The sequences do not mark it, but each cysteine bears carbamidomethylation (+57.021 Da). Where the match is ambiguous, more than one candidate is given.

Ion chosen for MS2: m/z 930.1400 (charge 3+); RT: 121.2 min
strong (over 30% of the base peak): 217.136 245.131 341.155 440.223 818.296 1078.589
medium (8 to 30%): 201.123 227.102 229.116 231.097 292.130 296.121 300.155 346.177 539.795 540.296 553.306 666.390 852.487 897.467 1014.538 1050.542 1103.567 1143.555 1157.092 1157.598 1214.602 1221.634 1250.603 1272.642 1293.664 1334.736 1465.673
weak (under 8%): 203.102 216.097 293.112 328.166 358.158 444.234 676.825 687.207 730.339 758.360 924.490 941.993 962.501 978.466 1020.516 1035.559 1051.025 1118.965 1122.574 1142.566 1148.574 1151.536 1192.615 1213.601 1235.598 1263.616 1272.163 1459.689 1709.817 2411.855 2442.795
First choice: MITEGGVSINHQQVTNPESVLIVGQH with an M+1 precursor
Reliability: fairly confident
Modified residues: none; Molecular formula: C119H195N35O40S; Calculated monoisotopic mass: 2786.4021 Da; Bonds covered: 12 of 25; Source protein: Tyrosine--tRNA ligase, mitochondrial (YARS2, Q9Y2Z4)
Fragment ions: internal SI 201.123, internal TE-CO 203.102, internal TN 216.097, a2 217.136, internal PE 227.102, internal TE 231.097, b2 245.131, b3-H2O 328.166, y3 341.155, b3 346.177, y4 440.223, y10²⁺ 539.795, y10²⁺ iso1 540.296, y5 553.306, y6 666.390, y8 852.487, y19²⁺ 1050.542, y10 1078.589, y22-NH3²⁺ 1148.574, y22²⁺ 1157.092, y22²⁺ iso1 1157.598, y11 1192.615, y23²⁺ 1221.634, y24-NH3²⁺ 1263.616, y12 1293.664, b16 1709.817

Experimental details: Sample: Homo sapiens. Conditions of this sample: material: cultured cells; medium: RPMI 1640 with 10% fetal calf serum. Fragmentation was carried out by HCD.